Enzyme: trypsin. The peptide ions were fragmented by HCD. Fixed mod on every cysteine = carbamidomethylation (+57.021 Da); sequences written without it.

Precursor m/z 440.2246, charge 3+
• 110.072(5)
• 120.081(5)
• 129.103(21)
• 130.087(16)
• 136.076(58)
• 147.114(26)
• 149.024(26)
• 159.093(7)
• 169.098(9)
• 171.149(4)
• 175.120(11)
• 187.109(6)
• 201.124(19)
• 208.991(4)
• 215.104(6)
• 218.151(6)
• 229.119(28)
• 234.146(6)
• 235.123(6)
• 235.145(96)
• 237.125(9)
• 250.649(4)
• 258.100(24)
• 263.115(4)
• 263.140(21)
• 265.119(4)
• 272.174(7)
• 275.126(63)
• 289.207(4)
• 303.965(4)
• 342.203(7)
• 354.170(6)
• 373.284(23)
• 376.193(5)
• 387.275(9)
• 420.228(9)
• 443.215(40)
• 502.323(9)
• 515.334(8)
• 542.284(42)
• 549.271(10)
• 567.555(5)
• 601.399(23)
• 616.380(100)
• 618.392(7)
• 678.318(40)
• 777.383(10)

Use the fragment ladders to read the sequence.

With a charge of 3+, the precursor at m/z 440.2246 amounts to 1317.652 Da as a neutral molecule.

From the C-terminus, the y series, with water plus one proton (19.018) as its origin:
y1 147.114: +128.096 = K
y2 234.146: +87.032 = S
y3 420.228: +186.082 = W
y4 549.271: +129.043 = a mass that would fit E
y5 678.318: +129.047 = E
y6 777.383: +99.065 = V
Gap from the last y ion to MH+: 541.28 = a gap (residues unknown)

Series: b; read from: N-terminus; start: a proton (1.007):
b2 275.126: +274.119 = a mass that would fit H + H
b4 443.215: +168.089 = possibly A + P
b5 542.284: +99.069 = V

Sequence with mass gaps: <gap 274.119><gap 168.089>VVE<gap 129.043>WSK.

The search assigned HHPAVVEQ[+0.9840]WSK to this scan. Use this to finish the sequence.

274.119: HH, 274.118 by calculation
168.089: PA, 168.090 by calculation
129.043: Q[+0.9840], 129.043 by calculation
Its calculated mass is 1317.647 Da, and the precursor gives 1317.652.

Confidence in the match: very high, 99%
Peak annotations: y1 at 147.114; y2 at 234.146; y3 at 420.228; y4 at 549.271; y5 at 678.318; y6 at 777.383; b2 at 275.126; b4 at 443.215; b5 at 542.284; y1-H2O at 129.103; y1-NH3 at 130.087; b3-H2O at 354.170; immonium H at 110.072; immonium W at 159.093